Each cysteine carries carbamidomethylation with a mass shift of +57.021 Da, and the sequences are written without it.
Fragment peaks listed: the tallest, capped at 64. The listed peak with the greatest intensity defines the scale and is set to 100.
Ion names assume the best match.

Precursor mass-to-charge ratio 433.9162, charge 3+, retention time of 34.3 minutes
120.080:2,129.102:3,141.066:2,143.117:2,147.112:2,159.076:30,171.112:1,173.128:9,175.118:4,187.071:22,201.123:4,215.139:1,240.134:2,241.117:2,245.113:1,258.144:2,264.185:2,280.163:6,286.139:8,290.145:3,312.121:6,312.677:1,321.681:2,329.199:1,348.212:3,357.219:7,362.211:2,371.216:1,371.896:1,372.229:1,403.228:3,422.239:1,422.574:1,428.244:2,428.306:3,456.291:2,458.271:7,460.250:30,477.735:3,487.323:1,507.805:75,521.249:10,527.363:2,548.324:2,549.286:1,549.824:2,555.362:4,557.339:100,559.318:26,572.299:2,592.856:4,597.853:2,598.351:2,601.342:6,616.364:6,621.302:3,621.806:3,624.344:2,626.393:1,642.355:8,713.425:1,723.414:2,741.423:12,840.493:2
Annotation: y10 2+ = 557.339 | y9 2+ = 507.805 | y4 = 460.250 | a2 = 159.076 | y5 = 559.318 | b2 = 187.071 | b7 = 741.423 | internal TV-CO = 173.128 | b3 = 286.139 | b6 = 642.355 | y8 2+ = 458.271 | y5 2+ = 280.163 | y1 = 175.118 | internal TV = 201.123 | y11 2+ = 592.856 | y2 = 290.145 | y3 = 403.228 | b6-H2O = 624.344 | internal VVRT = 456.291 | precursor-NH3 3+ = 428.244 | b7-H2O = 723.414 | b7-H2O 2+ = 362.211 | internal AV-CO = 143.117 | b8 = 840.493 | b6 2+ = 321.681 | a3 = 258.144 | b7 2+ = 371.216 | b6-H2O 2+ = 312.677 | a7 = 713.425 | y10 3+ M+1 = 372.229 | y10 3+ = 371.896 | internal AV = 171.112
ID: DAVVRTVVGLDR
Probability correct: 0.99
Other possibilities: none close
PTMs: none
Elemental formula: C55H98N18O18
Cleavages seen: 10 of 11
Neutral mass: 1298.727 Da
Residues the ladder does not order: R5-T6

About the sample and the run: The sample: run type: standard. Fragmented by HCD. The sample consists of synthetic peptides.